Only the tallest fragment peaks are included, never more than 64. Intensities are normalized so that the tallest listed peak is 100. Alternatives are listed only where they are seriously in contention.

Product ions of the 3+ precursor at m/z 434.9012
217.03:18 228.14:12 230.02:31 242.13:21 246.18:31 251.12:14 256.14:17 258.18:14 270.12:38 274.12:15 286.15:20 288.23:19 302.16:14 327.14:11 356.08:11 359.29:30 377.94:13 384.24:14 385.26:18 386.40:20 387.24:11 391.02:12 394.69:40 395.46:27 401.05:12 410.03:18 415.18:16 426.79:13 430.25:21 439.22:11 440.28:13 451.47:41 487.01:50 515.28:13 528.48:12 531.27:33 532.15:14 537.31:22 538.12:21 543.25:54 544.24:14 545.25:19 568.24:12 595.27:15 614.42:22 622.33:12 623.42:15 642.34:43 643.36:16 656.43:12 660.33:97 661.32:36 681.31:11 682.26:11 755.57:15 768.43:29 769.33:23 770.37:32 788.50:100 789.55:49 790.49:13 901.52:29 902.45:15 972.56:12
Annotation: 788.50 (y7), 660.33 (y6), 487.01 (y9^2), 789.55 (y7 isotope), 451.47 (y8^2), 394.69 (y7^2), 661.32 (y6 isotope), 531.27 (y5), 230.02 (b3), 246.18 (y2), 359.29 (y3), 901.52 (y8), 537.31 (y10^2), 415.18 (b9^2), 623.42 (y12^2), 902.45 (y8 isotope), 595.27 (y11^2), 532.15 (y5 isotope), 258.18 (b6^2), 515.28 (b6), 972.56 (y9), 228.14 (y2-H2O)
Match: GGDTAIKEGDLVK
How sure: 0.99
Competing matches: -
PTMs: none
Formula: C55H95N15O21
Monoisotopic mass: 1301.6827 Da
Precursor error: -0.7 ppm
Bond coverage: 11 of 12
Peptide ends: one end was not made by the enzyme
Stretches of unproven order: V12-K13

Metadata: The sample is from Arabidopsis thaliana. Experimental condition: genotype: DCS6 overexpression (YFP tag); treatment: immunoprecipitation bait DCS6 (YFP tag). The proteins underwent trypsin digestion. Acquired on Orbitrap Fusion with HCD. Fragment tolerance: 0.5 m/z.